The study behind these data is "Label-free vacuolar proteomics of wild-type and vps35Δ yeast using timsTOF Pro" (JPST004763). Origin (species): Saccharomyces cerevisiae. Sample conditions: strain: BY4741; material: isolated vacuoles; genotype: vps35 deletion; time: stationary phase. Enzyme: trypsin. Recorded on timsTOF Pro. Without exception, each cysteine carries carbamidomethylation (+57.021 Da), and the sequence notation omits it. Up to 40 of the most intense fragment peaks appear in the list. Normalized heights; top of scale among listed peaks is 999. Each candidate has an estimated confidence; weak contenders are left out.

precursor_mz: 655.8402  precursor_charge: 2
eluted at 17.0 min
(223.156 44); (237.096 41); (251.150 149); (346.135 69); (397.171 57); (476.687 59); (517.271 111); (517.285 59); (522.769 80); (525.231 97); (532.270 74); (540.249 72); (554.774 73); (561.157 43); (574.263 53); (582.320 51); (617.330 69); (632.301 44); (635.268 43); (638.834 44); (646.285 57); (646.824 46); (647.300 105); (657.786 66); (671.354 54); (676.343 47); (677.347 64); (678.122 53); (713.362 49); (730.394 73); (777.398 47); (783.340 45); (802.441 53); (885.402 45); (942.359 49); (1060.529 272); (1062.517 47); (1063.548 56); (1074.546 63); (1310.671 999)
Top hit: HLPWTIVDSDK
Match confidence: 90%
Alternatives: none in contention
Mods: none | Chemical formula: C60H91N15O18 | Precursor error: -0.6 ppm | Share of listed intensity explained: 48% | Bond coverage: 3 of 10 | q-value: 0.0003 | Protein: Trehalose synthase complex regulatory subunit TPS3 (TPS3, P38426) | Location: 311-321 | Measured neutral mass: 1309.666 Da | Residues the ladder does not order: H1-L2, P3-W4, I6-K11
Peaks accounted for: 1310.671: precursor | 1060.529: y9 | 251.150: b2 | 730.394: b6-H2O | 617.330: b5-H2O | 676.343: y6 | 777.398: y7 | 646.824: precursor-H2O 2+ | 223.156: a2